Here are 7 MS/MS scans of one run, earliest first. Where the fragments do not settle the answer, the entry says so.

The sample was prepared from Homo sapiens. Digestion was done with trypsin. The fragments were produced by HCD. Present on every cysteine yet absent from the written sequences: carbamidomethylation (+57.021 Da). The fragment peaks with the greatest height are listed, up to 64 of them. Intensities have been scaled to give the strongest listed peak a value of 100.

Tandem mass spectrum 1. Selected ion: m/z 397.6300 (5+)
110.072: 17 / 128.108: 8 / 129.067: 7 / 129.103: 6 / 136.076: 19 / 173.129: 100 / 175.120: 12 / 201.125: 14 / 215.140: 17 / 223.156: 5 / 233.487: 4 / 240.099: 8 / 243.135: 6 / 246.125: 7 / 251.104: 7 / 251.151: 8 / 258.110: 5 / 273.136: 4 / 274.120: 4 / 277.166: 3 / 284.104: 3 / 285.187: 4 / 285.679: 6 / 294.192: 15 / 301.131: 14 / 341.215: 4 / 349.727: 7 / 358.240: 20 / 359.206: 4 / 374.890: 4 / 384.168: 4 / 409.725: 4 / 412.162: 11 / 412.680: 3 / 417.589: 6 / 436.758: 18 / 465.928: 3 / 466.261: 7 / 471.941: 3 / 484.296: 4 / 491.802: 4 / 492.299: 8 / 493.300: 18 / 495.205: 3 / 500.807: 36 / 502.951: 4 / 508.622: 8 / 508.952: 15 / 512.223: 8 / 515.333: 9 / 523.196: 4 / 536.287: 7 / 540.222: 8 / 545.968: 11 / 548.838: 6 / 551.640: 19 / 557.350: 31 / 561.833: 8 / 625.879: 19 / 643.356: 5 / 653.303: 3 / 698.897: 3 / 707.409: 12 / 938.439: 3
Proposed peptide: SLLEQYHLGLDQKRRK
ID confidence: highly likely, 90%
Other possibilities: none
Calculated mass: 1983.1014 Da
Mass error: +6.1 ppm
Cleavages seen: 6 of 15
Explained peaks: a2 (173.129) | y8++ (500.807) | y9++ (557.350) | y5++ (358.240) | y10++ (625.879) | imm(Y) (136.076) | internal-LE-CO (215.140) | imm(H) (110.072) | internal-YH (301.131) | b2 (201.125) | y11++ (707.409) | y8-NH3++ (492.299) | internal-HL (251.151) | internal-EQ-H2O (240.099) | y5-NH3++ (349.727) | internal-LE (243.135) | y10+++ (417.589) | y9-NH3++ (548.838) | y1-H2O (129.103) | internal-EQ (258.110) | internal-HL-CO (223.156) | y8-H2O++ (491.802) | internal-YH-CO (273.136) | y11+++ (471.941) | y11-NH3++ (698.897)

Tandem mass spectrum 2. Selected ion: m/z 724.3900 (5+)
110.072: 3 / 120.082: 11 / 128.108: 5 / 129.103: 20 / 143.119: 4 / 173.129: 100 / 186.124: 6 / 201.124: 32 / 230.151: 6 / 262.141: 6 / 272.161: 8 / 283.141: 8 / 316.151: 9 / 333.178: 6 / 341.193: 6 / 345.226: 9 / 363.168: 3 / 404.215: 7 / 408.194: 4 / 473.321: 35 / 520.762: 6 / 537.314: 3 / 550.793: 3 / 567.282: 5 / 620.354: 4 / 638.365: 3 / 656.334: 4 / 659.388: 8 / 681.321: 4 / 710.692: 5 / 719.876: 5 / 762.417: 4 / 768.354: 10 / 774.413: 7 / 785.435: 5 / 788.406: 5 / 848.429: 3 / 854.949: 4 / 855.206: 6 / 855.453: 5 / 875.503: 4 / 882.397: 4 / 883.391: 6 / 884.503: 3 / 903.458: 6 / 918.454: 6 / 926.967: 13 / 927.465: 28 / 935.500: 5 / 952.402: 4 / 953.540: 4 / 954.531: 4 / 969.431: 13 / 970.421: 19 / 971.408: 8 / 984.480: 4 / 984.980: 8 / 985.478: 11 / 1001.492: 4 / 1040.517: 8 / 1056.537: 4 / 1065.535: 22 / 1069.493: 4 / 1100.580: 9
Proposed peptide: TVAVTKSQFLINGKPFYFHGVNKHEDADIRGK isolated at M+1
ID confidence: highly likely, 85%
Other possibilities: none
Calculated mass: 3615.8950 Da
Cleavages seen: 10 of 31
Explained peaks: a2 (173.129) | y4 (473.321) | b2 (201.124) | y18++ (1065.535) | y1-H2O (129.103) | imm(F) (120.082) | b3 (272.161) | y9 (1040.517) | y6 (659.388) | y7 (774.413) | y8 (903.458) | y9++ (520.762) | internal-TK (230.151) | y2-H2O (186.124) | y18+++ (710.692) | y13++ (719.876) | y14++ (788.406) | y18-H2O++ (1056.537) | internal-PFY (408.194) | internal-SQF (363.168) | imm(H) (110.072)

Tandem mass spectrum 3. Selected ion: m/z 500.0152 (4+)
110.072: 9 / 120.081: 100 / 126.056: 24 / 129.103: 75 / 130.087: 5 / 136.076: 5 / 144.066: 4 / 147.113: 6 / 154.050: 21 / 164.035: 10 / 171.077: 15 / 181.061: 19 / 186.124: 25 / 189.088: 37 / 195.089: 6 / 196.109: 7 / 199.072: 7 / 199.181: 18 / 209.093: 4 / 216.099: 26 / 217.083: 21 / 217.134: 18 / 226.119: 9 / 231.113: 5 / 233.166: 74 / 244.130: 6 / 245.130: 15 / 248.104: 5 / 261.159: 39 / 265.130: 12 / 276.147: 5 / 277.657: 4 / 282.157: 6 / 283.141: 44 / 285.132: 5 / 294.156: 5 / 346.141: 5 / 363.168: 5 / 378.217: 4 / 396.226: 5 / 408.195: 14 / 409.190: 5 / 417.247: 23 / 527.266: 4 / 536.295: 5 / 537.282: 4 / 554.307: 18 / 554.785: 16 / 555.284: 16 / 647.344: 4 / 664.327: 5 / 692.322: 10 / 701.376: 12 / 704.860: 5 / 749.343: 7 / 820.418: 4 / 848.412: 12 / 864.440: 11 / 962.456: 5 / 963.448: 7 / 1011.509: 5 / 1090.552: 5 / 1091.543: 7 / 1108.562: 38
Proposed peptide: SQFLIN(deam)GKPFYFHGVNK
ID confidence: almost certain, 98%
Other possibilities: none
Calculated mass: 1996.0207 Da
Mass error: +5.5 ppm
Cleavages seen: 12 of 16
Explained peaks: imm(F) (120.081) | y1-H2O (129.103) | y2 (261.159) | y9 (1108.562) | b2 (216.099) | y4 (417.247) | y5 (554.307) | y9++ isotope (555.284) | y9++ (554.785) | internal-PFY (408.195) | y6 (701.376) | y7 (864.440) | internal-PFYFH (692.322) | imm(H) (110.072) | internal-PFYFHG (749.343) | b2-NH3 (199.072) | y9-NH3 (1091.543) | y2-NH3 (244.130) | y1 (147.113) | y12++ (704.860) | y8 (1011.509) | b3-NH3 (346.141) | y1-NH3 (130.087) | imm(Y) (136.076) | b3 (363.168) | internal-HGV (294.156) | y5-NH3 (537.282) | y11++ (647.344) | y5++ (277.657)

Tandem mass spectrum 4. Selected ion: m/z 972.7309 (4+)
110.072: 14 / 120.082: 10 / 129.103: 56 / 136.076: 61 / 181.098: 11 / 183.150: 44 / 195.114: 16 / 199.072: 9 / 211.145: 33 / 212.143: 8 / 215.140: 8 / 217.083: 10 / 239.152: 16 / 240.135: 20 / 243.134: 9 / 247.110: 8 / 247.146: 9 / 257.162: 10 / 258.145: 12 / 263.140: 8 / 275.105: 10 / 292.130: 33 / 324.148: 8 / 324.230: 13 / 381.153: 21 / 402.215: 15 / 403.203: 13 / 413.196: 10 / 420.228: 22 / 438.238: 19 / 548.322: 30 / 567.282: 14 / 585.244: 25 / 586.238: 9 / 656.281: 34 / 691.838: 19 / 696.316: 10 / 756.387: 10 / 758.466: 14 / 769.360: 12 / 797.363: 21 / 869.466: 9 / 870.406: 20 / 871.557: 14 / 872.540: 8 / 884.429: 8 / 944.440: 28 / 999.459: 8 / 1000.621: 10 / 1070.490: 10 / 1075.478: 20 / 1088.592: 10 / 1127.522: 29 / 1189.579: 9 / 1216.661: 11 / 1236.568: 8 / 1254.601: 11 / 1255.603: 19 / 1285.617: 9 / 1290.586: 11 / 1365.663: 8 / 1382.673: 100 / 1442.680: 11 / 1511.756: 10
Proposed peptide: KYQKPIIQ(deam)SEYGAETIAGFHQDPPLMFTEEYQK
ID confidence: more likely than not, 70%
Other possibilities: KYQKPIIQSEYGAETIAGFHQ(deam)DPPLMFTEEYQK [less likely, 15%]; KYQKPIIQSEYGAETIAGFHQDPPLMFTEEYQK isolated at M+1 [less likely, 5%]
Explained peaks (top candidate): y11 (1382.673) | imm(Y) (136.076) | y1-H2O (129.103) | internal-PI-CO (183.150) | internal-PI (211.145) | internal-YQ (292.130) | b4 (548.322) | y7 (944.440) | b3 (420.228) | y6 (797.363) | internal-HQD (381.153) | y8 (1075.478) | y3 (438.238) | y11++ (691.838) | internal-PP (195.114) | b3-H2O (402.215) | imm(H) (110.072) | y4 (567.282) | b6 (758.466) | b7 (871.557) | internal-PII (324.230) | b3-NH3 (403.203) | y2-NH3 (258.145) | b10 (1216.661) | y5 (696.316) | internal-FHQ (413.196) | internal-Q(deam)S (217.083) | imm(F) (120.082) | y2-H2O (257.162) | internal-IQ(deam) (243.134) | y10 (1285.617) | internal-Q(deam)S-H2O (199.072) | y11-NH3 (1365.663) | internal-TI (215.140)

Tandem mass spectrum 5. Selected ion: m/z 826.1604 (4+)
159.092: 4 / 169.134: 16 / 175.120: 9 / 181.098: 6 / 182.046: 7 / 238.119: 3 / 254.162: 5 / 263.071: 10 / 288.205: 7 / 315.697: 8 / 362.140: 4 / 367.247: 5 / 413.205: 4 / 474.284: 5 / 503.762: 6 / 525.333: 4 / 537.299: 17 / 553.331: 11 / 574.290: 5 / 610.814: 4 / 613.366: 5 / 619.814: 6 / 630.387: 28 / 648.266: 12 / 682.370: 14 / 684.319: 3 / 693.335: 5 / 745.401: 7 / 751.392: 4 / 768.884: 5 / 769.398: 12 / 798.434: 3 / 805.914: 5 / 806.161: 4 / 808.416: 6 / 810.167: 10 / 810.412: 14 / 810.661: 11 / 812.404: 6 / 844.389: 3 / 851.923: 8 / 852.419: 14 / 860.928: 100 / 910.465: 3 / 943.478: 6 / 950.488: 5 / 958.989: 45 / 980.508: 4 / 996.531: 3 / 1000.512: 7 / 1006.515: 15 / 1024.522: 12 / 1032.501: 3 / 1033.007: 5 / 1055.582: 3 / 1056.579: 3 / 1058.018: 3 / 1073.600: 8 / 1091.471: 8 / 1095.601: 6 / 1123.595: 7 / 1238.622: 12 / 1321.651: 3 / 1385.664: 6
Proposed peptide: RPLWESGPTVDM(ox)PVPSSFNDISQDWRLR
ID confidence: almost certain, 99%
Other possibilities: none
Calculated mass: 3300.5986 Da
Mass error: +4.2 ppm
Cleavages seen: 17 of 27
Explained peaks: y14++ (860.928) | y16++ (958.989) | y4 (630.387) | y8++ (537.299) | b9-H2O (1006.515) | precursor-CH4SO++++ isotope (810.412) | y14-NH3++ (852.419) | b5 (682.370) | b11 (1238.622) | internal-PSSFND (648.266) | b6 (769.398) | b9 (1024.522) | b4 (553.331) | precursor-CH4SO++++ 2nd isotope (810.661) | precursor-CH4SO++++ (810.167) | internal-DM(ox) (263.071) | y1 (175.120) | y14-H2O++ (851.923) | y8 (1073.600) | y4++ (315.697) | b10 (1123.595) | y2 (288.205) | y17-CH4SO++ (1000.512) | b11++ (619.814) | y7-NH3 (943.478) | a10 (1095.601) | b9-H2O++ (503.762) | b12 (1385.664) | b7-H2O (808.416) | y13++ (812.404) | b2 (254.162) | b3 (367.247) | y12++ (768.884) | y17++ isotope (1033.007) | y4-NH3 (613.366) | b12++ (693.335) | y14+++ (574.290) | internal-PTVD (413.205) | imm(W) (159.092) | a4 (525.333) | b6-H2O (751.392) | b11-H2O++ (610.814) | internal-VDM(ox) (362.140) | b12-CH4SO (1321.651) | y8-H2O isotope (1056.579) | y8-H2O (1055.582) | y17++ (1032.501) | a9 (996.531) | y15++ (910.465)

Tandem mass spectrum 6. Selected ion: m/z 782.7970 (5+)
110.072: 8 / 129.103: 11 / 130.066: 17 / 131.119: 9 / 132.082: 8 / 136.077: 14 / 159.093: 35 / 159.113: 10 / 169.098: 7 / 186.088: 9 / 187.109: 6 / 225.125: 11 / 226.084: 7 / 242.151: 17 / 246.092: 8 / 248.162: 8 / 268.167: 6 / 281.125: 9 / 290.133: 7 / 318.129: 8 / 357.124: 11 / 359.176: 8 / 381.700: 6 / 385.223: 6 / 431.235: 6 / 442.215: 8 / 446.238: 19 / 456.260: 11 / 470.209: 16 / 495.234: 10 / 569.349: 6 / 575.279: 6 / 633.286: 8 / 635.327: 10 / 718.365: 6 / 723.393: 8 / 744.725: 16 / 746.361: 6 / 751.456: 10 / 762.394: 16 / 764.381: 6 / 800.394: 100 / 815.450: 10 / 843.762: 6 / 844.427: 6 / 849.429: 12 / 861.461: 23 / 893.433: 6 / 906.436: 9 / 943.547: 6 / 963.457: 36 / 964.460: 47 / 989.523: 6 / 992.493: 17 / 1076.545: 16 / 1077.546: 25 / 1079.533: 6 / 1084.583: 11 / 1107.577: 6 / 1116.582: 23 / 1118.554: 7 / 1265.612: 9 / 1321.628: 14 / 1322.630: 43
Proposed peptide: DKNHPAVVMWSVANEPASHLESAGYYLKM(ox)VIAHTK
ID confidence: highly likely, 90%
Other possibilities: none
Calculated mass: 3908.9342 Da
Mass error: +3.7 ppm
Cleavages seen: 14 of 34
Explained peaks: imm(W) (159.093) | y20++ (1116.582) | b8 (861.461) | b9 (992.493) | y20+++ (744.725) | b7 (762.394) | imm(Y) (136.077) | y23+++ (849.429) | y20-CH4SO++ (1084.583) | y4 (456.260) | y1-H2O (129.103) | b4 (495.234) | y7 (815.450) | b11 (1265.612) | y2 (248.162) | imm(H) (110.072) | y3 (385.223) | b13++ (718.365) | internal-PAV (268.167) | y8 (943.547) | b8++ (431.235) | b7++ (381.700) | y20-H2O++ (1107.577) | b8-NH3 (844.427) | y5 (569.349)

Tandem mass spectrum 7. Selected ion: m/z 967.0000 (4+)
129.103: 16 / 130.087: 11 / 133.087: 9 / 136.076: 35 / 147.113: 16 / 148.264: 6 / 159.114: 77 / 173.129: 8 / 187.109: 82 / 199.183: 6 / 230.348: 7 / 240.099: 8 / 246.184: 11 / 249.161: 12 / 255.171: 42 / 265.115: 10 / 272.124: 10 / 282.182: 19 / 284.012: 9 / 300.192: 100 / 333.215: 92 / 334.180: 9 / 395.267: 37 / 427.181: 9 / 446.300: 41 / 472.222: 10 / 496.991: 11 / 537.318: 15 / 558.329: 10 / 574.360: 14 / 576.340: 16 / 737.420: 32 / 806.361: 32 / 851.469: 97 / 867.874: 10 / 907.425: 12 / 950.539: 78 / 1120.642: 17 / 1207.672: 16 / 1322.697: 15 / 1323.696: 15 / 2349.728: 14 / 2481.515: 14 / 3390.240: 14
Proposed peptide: SVLLYTTPTTYIDDITVTTSVEQDSGLVNYQISVK isolated at M+1
ID confidence: highly likely, 85%
Other possibilities: none
Calculated mass: 3862.9616 Da
Cleavages seen: 14 of 34
Explained peaks: b3 (300.192) | y7 (851.469) | y3 (333.215) | b2 (187.109) | y8 (950.539) | a2 (159.114) | y4 (446.300) | b4-H2O (395.267) | imm(Y) (136.076) | y6 (737.420) | b3-H2O (282.182) | y10 (1120.642) | b5 (576.340) | y1-H2O (129.103) | y11 (1207.672) | y1 (147.113) | y12 isotope (1323.696) | y12 (1322.697) | y5 (574.360) | y1-NH3 (130.087) | y2 (246.184) | b5-H2O (558.329)